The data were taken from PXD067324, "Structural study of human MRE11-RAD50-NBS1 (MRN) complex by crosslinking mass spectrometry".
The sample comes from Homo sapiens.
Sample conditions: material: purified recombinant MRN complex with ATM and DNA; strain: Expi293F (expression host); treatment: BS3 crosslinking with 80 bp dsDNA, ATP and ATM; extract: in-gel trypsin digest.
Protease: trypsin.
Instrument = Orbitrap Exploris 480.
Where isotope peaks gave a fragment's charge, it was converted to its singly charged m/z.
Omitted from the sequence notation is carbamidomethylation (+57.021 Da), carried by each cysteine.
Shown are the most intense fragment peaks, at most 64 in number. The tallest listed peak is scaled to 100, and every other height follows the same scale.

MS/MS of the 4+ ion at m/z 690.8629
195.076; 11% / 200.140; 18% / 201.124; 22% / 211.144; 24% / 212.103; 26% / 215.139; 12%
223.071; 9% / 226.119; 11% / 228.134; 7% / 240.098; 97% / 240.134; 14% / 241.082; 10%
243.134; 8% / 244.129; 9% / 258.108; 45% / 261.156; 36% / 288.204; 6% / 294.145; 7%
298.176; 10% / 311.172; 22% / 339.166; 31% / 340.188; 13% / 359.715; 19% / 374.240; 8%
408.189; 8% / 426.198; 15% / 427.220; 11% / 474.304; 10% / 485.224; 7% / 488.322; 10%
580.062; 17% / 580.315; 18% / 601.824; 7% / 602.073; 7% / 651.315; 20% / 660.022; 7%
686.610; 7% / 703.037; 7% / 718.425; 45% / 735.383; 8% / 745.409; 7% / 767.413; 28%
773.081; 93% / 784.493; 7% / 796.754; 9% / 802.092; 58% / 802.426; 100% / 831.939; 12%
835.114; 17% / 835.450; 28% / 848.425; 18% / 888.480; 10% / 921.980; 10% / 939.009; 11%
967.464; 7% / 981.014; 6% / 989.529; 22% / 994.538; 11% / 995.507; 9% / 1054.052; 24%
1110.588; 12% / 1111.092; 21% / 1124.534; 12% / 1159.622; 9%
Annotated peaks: 261.156 y2 | 374.240 y3 | 745.409 y6 | 767.413 y12 2+ | 831.939 y13 2+ | 888.480 y14 2+ | 939.009 y15 2+ | 989.529 y16 2+ | 660.022 y16 3+ | 1054.052 y17 2+ | 703.037 y17 3+ | 1110.588 y18 2+ | 773.081 y19 3+ | 802.092 y20 3+ | 601.824 y20 4+ | 835.114 y21 3+ | 258.108 b2 | 244.129 y2-NH3 | 981.014 y16-NH3 2+ | 240.098 b2-H2O | 241.082 b2-NH3 | 339.166 b3-H2O | 426.198 b4-H2O | 686.610 p-NH3 4+ | 200.140 internal QV-CO | 211.144 internal PL | 215.139 internal TL | 228.134 internal QV | 243.134 internal LE | 298.176 internal SPL | 340.188 internal PLE | 427.220 internal SPLE | 602.073 y20 4+ M+1 | 802.426 y20 3+ M+1 | 835.450 y21 3+ M+1 | 1111.092 y18 2+ M+1
Match: EQVSPLETTLEKFQQEKEELINK
Estimated probability: 0.99
Formula: C121H198N30O43
Intensity explained: 69%
Cleavages seen: 13 of 22
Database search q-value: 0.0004
Protein match: DNA repair protein RAD50 (RAD50, Q92878)
Position in protein: 910-932
Taxon: Homo sapiens
Neutral mass: 2759.422 Da